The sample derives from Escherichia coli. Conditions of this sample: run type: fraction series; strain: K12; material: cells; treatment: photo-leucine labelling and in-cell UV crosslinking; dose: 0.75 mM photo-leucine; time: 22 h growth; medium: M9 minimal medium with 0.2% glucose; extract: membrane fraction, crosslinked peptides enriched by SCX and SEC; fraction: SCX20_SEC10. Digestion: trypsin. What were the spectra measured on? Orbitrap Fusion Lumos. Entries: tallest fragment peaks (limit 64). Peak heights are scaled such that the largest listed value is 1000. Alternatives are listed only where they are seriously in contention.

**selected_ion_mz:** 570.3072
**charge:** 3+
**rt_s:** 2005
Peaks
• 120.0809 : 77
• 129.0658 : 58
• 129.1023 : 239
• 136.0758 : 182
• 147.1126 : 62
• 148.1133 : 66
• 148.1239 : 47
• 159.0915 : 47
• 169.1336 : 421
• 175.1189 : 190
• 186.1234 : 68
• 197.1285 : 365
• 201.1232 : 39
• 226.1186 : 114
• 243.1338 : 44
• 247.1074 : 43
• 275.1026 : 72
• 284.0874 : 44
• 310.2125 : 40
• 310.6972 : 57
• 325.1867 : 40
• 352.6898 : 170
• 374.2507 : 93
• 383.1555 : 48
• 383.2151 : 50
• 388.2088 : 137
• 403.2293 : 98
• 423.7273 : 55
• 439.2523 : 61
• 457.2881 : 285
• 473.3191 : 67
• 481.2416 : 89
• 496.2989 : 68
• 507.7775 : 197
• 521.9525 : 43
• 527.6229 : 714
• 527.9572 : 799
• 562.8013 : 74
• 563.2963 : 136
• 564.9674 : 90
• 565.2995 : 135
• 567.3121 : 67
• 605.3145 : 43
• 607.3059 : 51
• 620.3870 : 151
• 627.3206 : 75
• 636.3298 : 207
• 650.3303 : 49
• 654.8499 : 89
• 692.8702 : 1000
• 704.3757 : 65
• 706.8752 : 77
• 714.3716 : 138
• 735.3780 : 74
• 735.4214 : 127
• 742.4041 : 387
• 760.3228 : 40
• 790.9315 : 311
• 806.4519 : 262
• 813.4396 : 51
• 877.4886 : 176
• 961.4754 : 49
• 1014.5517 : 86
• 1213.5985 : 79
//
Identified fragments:
m/z 175.1189: y1
m/z 374.2507: y3
m/z 473.3191: y4
m/z 620.3870: y5
m/z 310.6972: y5 2+
m/z 735.4214: y6
m/z 806.4519: y7
m/z 877.4886: y8
m/z 439.2523: y8 2+
m/z 1014.5517: y9
m/z 507.7775: y9 2+
m/z 636.3298: y11 2+
m/z 692.8702: y12 2+
m/z 742.4041: y13 2+
m/z 790.9315: y14 2+
m/z 527.6229: y14 3+
m/z 129.0658: b2
m/z 226.1186: b3
m/z 325.1867: b4
m/z 567.3121: b6
m/z 562.8013: y10-H2O 2+
m/z 563.2963: y10-NH3 2+
m/z 627.3206: y11-H2O 2+
m/z 169.1336: internal PV-CO
m/z 197.1285: internal PV
m/z 243.1338: internal IE
m/z 310.2125: internal PVI
m/z 704.3757: internal PVIEQH
m/z 120.0809: imm. F
m/z 527.9572: y14 3+ iso1
Best hit: GAPVIEQHAADFVAKR, 99%
PTMs: none; Explained intensity: 69%; Bond coverage: 13 of 15; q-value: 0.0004; Source protein: Uncharacterized protein YneG (yneG, P76148); Taxon: Escherichia coli; Observed mass: 1707.900 Da